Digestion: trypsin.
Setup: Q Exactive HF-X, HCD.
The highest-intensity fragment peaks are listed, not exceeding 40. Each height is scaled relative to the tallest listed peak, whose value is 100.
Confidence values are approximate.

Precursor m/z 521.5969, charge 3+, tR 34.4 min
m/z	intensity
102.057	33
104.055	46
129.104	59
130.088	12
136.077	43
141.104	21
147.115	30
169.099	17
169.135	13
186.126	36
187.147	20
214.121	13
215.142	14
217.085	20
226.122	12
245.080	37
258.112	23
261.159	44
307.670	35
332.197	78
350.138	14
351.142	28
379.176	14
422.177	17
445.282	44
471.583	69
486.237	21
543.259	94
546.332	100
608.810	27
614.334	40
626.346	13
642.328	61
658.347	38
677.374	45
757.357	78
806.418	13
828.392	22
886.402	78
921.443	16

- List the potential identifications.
  AREEGVDEMTIANK, firm, 99%

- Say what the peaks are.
  102.057 → immonium E
104.055 → immonium M
129.104 → y1-H2O
130.088 → y1-NH3
147.115 → y1
187.147 → internal-TI-CO
215.142 → internal-TI
217.085 → internal-DE-CO
245.080 → internal-DE
261.159 → y2
332.197 → y3
445.282 → y4
486.237 → b4
543.259 → b5
546.332 → y5
614.334 → a6
642.328 → b6
677.374 → y6
757.357 → b7
806.418 → y7
886.402 → b8
921.443 → y8

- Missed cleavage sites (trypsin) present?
  The number of missed sites is 1: after R2.

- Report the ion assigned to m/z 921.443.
  m/z: 921.443 | Ion: y8 | Description: the last 8 residues (DEMTIANK), charge 1+

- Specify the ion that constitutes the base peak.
  Peak at m/z 546.332, assigned y5: the last 5 residues (TIANK), charge 1+.

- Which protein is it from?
  Cysteine--tRNA ligase (cysS, A0AB35FZW8, Leuconostoc gelidum), residues 78 to 91 (other genes whose proteins hold it: 1).